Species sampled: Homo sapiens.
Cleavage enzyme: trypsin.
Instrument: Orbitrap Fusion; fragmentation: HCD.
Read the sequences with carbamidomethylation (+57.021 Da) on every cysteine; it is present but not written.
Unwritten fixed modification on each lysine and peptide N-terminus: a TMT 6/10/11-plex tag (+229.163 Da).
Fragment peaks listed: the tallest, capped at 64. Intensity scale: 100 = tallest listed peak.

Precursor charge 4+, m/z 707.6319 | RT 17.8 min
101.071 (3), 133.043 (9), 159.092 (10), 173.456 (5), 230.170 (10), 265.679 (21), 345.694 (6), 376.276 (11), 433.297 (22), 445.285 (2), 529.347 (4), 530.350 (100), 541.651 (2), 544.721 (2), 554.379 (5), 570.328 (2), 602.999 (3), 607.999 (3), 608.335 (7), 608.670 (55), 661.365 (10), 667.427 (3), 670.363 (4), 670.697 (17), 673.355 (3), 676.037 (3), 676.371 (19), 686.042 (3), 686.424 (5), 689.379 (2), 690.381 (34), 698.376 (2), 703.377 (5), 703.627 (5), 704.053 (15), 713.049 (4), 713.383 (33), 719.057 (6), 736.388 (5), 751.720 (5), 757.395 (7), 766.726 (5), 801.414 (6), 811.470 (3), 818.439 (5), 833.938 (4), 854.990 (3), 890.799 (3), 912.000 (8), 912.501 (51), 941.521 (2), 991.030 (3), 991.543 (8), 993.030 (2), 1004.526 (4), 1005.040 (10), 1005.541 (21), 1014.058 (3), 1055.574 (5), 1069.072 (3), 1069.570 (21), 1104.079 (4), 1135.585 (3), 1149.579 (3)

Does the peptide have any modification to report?
No reportable modification.

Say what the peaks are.
376.276 -> y1 +K | 433.297 -> y2 +G | 530.350 -> y3 +P | 265.679 -> y3++ | 690.381 -> y4 +C | 345.694 -> y4++ | 818.439 -> y5 +Q | 1004.526 -> y6 +W | 554.379 -> b3++ +YKK | 667.427 -> b5++ +PE | 445.285 -> b5+++ | 811.470 -> b7++ +CQ | 854.990 -> b8++ +S | 570.328 -> b8+++ | 912.501 -> b9++ +D | 608.670 -> b9+++ | 1005.541 -> b10++ +W | 670.697 -> b10+++ | 1069.570 -> b11++ +Q | 713.383 -> b11+++ | 1149.579 -> b12++ +C | 766.726 -> b12+++ | 673.355 -> y4-NH3 | 801.414 -> y5-NH3 | 703.377 -> p-NH3++++ | 101.071 -> Q immonium | 133.043 -> C(cam) immonium | 159.092 -> W immonium | 230.170 -> whole tag | 703.627 -> p-NH3++++ iso1

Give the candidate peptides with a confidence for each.
1. YKKPECQSDWQCPGK (99%)

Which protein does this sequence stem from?
Antileukoproteinase (SLPI, P03973), residues 46 to 60.

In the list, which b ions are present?
b3, b5, b7, b8, b9, b10, b11 and b12.

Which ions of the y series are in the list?
y1, y2, y3, y4, y5 and y6.